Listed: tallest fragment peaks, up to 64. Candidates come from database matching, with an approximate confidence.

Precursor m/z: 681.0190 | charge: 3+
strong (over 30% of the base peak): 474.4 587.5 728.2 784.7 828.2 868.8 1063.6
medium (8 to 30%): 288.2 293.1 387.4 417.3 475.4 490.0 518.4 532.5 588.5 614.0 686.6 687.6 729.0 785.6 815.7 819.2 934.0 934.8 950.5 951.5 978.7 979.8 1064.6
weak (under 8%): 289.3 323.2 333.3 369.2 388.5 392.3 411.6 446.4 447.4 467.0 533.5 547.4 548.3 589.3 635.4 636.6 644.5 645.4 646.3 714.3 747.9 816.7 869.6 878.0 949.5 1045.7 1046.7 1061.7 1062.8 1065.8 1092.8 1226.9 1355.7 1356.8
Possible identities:
1) (cam)-FQLTDC(cam)QIYEVLSVIR (70%)
Precursor neutral mass: 2040.035 Da
Peak annotations:
288.2	y2
387.4	y3
474.4	y4
587.5	y5
686.6	y6
815.7	y7
978.7	y8
490.0	y8 2+
333.3	b2
446.4	b3
547.4	b4
950.5	b7
1063.6	b8
532.5	b8 2+
614.0	b9 2+
1355.7	b10
728.2	b11 2+
784.7	b12 2+
828.2	b13 2+
934.0	b15 2+
644.5	b5-H2O
645.4	b5-NH3
1045.7	b8-H2O
819.2	b13-H2O 2+
868.8	b14-H2O 2+
388.5	y3 isotope
475.4	y4 isotope
588.5	y5 isotope
687.6	y6 isotope
816.7	y7 isotope
951.5	b7 isotope
979.8	y8 isotope
1064.6	b8 isotope
1356.8	b10 isotope

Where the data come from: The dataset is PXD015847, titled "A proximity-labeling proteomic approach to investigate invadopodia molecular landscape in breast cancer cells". The sample was sourced from Homo sapiens. Sample details: strain: MDA-MB-231; material: cells; extract: avidin pulldown of biotinylated proteins. The peptides come from proteins digested with trypsin. The peptides were measured on LTQ Orbitrap Velos. Fragment masses are of low resolution, good to about 0.5 m/z.